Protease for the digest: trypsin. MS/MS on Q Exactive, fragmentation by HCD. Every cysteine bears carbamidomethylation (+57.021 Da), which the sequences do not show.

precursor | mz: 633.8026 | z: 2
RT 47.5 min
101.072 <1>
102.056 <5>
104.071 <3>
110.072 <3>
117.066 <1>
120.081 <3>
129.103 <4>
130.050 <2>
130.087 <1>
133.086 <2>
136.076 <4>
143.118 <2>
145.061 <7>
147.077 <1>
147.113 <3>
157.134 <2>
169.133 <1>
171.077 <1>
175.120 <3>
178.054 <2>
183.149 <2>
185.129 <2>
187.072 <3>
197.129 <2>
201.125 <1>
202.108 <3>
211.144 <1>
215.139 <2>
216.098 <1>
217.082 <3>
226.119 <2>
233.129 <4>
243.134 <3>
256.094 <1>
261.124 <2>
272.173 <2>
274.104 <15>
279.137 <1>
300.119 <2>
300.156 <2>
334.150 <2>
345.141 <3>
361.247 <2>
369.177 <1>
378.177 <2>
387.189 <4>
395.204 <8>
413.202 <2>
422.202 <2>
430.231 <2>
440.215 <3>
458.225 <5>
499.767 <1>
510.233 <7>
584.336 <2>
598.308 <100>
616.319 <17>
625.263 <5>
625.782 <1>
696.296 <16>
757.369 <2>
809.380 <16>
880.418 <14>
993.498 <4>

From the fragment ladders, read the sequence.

Neutral mass 1265.591 Da (precursor m/z 633.8026, 2+).

For the y series, read from the C-terminus and start from water plus a proton (19.018):
y1 175.120: +156.102 = R
y3 395.204: +220.084 = tentatively G + Y, order unknown
y4 510.233: +115.029 = D
y5 625.263: +115.030 = D
y6 696.296: +71.033 = A
y7 809.380: +113.084 = L/I
y8 880.418: +71.038 = A
y9 993.498: +113.080 = L/I
Difference between MH+ and the last y ion: 273.10 = tentatively C(+57.02) + L/I, or S + W, order unknown

b-ion series, N-terminus onward, starting at 1.007 (a proton):
b2 145.061: +144.054 = tentatively G + S, order unknown
b3 274.104: +129.043 = E
b4 387.189: +113.085 = L/I
b5 458.225: +71.036 = A
b? 757.369: +299.144 = tentatively L/I + W, order unknown

Result: [144.054]ELALADD[220.084]R, incomplete where a mass is shown. L = Leu or Ile.

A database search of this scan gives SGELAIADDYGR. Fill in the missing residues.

144.054 Da is SG, whose residues add up to 144.053.
220.084 Da is YG, whose residues add up to 220.085.
Calculated mass 1265.589 Da; observed 1265.591 Da.

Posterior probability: 0.99
Peak labels: 102.056 -> Imm-E, 117.066 -> a2, 136.076 -> Imm-Y, 145.061 -> b2, 175.120 -> y1, 256.094 -> b3-H2O, 274.104 -> b3, 300.156 -> internal GEL, 369.177 -> b4-H2O, 378.177 -> y3-NH3, 387.189 -> b4, 395.204 -> y3, 430.231 -> a5, 440.215 -> b5-H2O, 458.225 -> b5, 510.233 -> y4, 625.263 -> y5, 696.296 -> y6, 757.369 -> b8, 809.380 -> y7, 880.418 -> y8, 993.498 -> y9